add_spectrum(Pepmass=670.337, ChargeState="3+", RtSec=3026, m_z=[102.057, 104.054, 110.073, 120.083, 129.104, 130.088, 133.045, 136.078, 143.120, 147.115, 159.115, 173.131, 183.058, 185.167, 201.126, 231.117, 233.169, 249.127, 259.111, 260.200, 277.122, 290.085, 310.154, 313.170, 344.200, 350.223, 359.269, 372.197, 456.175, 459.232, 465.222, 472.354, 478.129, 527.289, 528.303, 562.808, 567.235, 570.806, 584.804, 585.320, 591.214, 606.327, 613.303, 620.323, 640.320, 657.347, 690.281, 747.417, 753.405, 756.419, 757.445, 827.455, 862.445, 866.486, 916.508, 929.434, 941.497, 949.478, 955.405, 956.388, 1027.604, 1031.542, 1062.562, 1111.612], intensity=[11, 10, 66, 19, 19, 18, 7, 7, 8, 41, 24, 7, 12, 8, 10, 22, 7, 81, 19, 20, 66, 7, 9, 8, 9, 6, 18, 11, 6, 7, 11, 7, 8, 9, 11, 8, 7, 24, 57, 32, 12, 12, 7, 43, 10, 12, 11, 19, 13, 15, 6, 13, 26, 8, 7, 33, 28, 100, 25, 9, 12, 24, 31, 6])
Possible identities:
  TAHGSMPSEGINAVEHMLK [99%]
Modified residues: none
Calculated mass: 2007.9506 Da
Share of listed intensity explained: 26%
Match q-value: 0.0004
Taxon: Carnobacterium maltaromaticum
Neutral mass: 2007.989 Da
Order not fixed by the main ion series: T1-H3, G4-E9, H16-M17
Peak identities: 102.06 is imm E; 104.05 is imm M; 110.07 is imm H; 129.10 is y1-H2O; 130.09 is y1-NH3; 147.12 is y1; 260.20 is y2; 310.15 is b3; 528.30 is y4; 640.32 is y5-NH3; 657.35 is y5; 756.42 is y6; 827.46 is y7; 941.50 is y8; 955.41 is b10; 1111.61 is y10

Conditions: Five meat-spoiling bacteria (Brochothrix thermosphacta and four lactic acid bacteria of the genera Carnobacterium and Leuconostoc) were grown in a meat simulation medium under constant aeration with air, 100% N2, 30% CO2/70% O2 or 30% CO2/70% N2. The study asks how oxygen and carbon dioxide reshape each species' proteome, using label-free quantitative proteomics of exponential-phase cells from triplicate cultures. The sample: material: bacterial cells; medium: meat simulation medium; time: exponential growth phase. Enzyme used for proteolysis: trypsin. Mass spectrometer: Q Exactive HF-X. Fragmentation method: HCD.